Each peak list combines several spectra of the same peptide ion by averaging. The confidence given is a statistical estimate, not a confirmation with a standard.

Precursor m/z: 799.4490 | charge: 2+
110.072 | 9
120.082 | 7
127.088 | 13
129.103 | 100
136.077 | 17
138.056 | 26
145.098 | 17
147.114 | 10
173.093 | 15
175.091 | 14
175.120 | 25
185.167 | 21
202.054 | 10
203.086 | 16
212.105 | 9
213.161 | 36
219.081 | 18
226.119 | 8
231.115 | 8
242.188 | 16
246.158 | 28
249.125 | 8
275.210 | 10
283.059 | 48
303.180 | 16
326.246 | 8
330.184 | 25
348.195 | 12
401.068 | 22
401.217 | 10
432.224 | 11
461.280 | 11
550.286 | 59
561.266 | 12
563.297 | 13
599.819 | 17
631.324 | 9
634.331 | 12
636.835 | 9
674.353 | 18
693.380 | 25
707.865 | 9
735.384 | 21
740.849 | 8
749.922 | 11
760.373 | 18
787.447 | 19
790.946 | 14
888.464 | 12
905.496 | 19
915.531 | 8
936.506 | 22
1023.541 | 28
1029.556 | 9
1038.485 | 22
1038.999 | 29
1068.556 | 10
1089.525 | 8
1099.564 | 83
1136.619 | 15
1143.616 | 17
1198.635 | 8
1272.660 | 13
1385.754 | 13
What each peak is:
175.120 y1
303.180 y2
432.224 y3
561.266 y4
674.353 y5
915.531 y7
1143.616 y9
1272.660 y10
636.835 y10++
1385.754 y11
693.380 y11++
749.922 y12++
213.161 b2
326.246 b3
185.167 a2
790.946 prec-NH3++
Possible sequences:
1. VLLENNKLLEEQR (confidence 0.99)
Mods: none
Calculated mass: 1596.8835 Da
Bond coverage: 10 of 12
From protein: UvrABC system protein B (uvrB, P0A8F8)
Position in protein: 273-285
Taxon: Escherichia coli
Order not fixed by the main ion series: K7-L8

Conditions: Species of origin: Escherichia coli. Ions fragmented via HCD.